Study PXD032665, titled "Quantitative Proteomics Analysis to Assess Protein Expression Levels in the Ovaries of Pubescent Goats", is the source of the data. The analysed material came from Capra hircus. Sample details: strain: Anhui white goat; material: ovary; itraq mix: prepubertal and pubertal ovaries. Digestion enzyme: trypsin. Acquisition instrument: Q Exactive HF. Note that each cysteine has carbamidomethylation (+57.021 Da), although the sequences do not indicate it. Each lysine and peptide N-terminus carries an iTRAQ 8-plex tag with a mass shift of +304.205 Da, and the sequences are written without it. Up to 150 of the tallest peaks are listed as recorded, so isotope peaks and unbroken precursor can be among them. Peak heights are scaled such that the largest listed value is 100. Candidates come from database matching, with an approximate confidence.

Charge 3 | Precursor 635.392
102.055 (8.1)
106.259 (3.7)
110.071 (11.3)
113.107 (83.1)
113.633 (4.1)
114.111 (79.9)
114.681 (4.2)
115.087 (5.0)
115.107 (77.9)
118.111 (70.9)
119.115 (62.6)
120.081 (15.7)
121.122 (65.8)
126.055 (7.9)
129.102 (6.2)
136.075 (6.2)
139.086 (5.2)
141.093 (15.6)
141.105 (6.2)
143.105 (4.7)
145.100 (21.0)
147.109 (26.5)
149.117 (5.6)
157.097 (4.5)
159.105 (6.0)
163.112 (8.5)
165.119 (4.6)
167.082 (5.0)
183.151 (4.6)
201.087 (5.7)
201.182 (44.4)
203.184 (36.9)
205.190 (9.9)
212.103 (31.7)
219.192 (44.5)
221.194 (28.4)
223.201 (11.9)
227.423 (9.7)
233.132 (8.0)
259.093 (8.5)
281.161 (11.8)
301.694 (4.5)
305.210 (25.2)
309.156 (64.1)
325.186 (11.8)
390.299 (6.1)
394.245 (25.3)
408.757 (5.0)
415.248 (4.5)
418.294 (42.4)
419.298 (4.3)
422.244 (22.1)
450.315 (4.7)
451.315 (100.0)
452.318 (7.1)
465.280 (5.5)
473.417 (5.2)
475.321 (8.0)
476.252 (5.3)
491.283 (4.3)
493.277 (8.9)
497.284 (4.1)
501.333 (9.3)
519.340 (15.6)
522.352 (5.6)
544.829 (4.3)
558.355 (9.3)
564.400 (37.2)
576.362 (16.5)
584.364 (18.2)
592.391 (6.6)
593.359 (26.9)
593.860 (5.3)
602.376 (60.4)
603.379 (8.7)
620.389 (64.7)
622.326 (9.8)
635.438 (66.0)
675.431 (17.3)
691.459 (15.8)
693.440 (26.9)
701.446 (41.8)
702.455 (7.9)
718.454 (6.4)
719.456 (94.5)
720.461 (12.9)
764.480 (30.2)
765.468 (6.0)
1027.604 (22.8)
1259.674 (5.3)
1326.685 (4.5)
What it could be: {"LTTVPPNIAELK": "99%"}
PTMs: only the fixed ones
Molecular formula: C73[13C]14H150N20[15N]2O24
Monoisotopic mass: 1903.1604 Da
Share of listed intensity explained: 66%
Bonds covered: 10 of 11
Neutral mass: 1903.154 Da
Ion assignments: y(1) at 451.315, y(2) at 564.400, y(3) at 693.440, y(4) at 764.480, y(7) 2+ at 544.829, y(8) 2+ at 593.359, b(1) at 418.294, b(2) at 519.340, b(3) at 620.389, b(4) at 719.456, b(7) at 1027.604, y(3)-H2O at 675.431, b(2)-H2O at 501.333, b(3)-H2O at 602.376, b(4)-H2O at 701.446, a(1) at 390.299, a(3) at 592.391, a(4) at 691.459, internal AE at 201.087, internal PN at 212.103, internal PPN at 309.156, internal PNI at 325.186, internal PPNIA at 493.277, immonium E at 102.055, whole tag at 305.210, reporter at 113.107, reporter at 114.111, reporter at 115.107, reporter at 118.111, reporter at 119.115, reporter at 121.122, b(1) iso1 at 419.298, y(1) iso1 at 452.318, y(8) 2+ iso1 at 593.860, b(3)-H2O iso1 at 603.379, b(4)-H2O iso1 at 702.455, b(4) iso1 at 720.461